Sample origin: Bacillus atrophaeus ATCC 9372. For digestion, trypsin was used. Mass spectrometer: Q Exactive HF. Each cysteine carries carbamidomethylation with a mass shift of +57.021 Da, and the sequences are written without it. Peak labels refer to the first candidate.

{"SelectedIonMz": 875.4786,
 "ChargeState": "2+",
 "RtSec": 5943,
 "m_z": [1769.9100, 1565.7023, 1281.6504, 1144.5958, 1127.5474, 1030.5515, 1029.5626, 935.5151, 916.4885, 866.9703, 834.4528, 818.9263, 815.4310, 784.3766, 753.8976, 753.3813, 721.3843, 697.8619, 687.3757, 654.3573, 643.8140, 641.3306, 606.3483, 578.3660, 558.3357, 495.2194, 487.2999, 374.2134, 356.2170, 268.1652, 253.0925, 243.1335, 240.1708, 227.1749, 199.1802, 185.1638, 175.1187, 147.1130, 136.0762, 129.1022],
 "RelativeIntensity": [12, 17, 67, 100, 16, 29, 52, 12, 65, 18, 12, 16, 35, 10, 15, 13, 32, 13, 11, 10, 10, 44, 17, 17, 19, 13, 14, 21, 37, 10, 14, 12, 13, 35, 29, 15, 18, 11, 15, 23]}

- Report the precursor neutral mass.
  The expression (m/z − 1.00728) × 2 evaluates to 1748.943 Da.

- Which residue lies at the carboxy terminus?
  Arginine, written R.

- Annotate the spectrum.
  175.1187	y1
199.1802	a2
227.1749	b2
243.1335	int(LE)
253.0925	int(HD)
356.2170	b3
374.2134	y3
487.2999	y4
495.2194	int(ELHD)
558.3357	y5
641.3306	y11(2+)
687.3757	y6
697.8619	y12(2+)
721.3843	b6
753.3813	y13-18(2+)
815.4310	y7
818.9263	y14(2+)
866.9703	precursor-17(2+)
916.4885	y8
935.5151	b8
1029.5626	y9
1127.5474	y10-17
1144.5958	y10
1281.6504	y11

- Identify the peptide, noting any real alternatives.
  LLELHDLTQEALAQR
P(correct): 99%